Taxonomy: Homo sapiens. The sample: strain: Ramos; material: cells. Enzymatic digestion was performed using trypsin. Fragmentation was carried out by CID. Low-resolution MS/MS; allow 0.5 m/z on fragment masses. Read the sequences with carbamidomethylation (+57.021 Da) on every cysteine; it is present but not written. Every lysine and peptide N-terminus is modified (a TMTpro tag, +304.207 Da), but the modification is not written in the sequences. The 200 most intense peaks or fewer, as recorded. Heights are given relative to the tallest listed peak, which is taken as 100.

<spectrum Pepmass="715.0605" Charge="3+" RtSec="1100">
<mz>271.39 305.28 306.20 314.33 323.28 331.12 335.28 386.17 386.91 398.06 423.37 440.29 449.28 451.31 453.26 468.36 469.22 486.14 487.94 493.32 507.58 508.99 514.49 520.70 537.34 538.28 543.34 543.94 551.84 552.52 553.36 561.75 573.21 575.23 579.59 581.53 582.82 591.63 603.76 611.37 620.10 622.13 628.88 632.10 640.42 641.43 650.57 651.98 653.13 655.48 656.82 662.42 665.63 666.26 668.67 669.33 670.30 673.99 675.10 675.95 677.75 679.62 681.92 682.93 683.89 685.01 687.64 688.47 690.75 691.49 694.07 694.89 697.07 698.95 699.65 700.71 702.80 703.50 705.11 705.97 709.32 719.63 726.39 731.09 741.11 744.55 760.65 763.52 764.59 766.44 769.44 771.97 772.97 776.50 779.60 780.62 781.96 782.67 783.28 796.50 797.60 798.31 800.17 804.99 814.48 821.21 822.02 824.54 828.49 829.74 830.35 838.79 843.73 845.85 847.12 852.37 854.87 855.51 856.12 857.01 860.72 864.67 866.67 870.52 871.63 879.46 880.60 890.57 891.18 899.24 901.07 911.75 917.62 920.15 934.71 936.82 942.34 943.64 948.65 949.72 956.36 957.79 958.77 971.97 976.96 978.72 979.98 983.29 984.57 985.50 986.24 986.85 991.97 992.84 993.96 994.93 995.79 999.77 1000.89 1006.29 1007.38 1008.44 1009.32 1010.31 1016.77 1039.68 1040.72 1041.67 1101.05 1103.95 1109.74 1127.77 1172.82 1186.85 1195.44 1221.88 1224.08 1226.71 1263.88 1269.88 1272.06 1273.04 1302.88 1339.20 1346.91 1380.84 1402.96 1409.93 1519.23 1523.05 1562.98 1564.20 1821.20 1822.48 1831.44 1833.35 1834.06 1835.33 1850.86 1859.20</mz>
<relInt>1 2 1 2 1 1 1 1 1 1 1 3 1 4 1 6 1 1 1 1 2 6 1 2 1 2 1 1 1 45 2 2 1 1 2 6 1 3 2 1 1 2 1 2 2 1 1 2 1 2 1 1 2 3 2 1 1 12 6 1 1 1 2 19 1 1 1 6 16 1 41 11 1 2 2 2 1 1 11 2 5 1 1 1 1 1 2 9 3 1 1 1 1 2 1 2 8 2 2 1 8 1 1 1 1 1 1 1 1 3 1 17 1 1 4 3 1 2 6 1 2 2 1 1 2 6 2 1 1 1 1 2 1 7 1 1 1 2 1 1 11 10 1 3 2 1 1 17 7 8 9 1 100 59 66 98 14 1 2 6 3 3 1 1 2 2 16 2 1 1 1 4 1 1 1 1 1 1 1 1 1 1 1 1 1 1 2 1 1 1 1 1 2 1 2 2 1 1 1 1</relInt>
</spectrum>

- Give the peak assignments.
  y1 +K 451.31, y2 +Q 579.59, y4 +PS 763.52, y6 +PR 1016.77, y6 2+ 508.99, y7 2+ +S 552.52, y9 2+ +NE 673.99, y11 2+ +SE 781.96, y12 2+ +I 838.79, b1 +Y 468.36, b2 +I 581.53, b4 +SE 797.60, b5 +N 911.75, b6 +E 1040.72, b7 +S 1127.77, b9 2+ +PR 690.75, b12 2+ +PSQ 847.12, y12-H2O 2+ 829.74, a1 440.29, precursor-H2O 3+ 709.32, b1 iso1 469.22, y4 iso1 764.59, b6 iso1 1041.67

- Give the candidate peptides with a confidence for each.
  - YISENESPRPSQK: 99%

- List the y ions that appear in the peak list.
  y1, y2, y4, y6, y7, y9, y11 and y12.

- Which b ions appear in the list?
  b1, b2, b4, b5, b6, b7, b9 and b12.

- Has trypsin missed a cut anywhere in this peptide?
  The peptide contains none.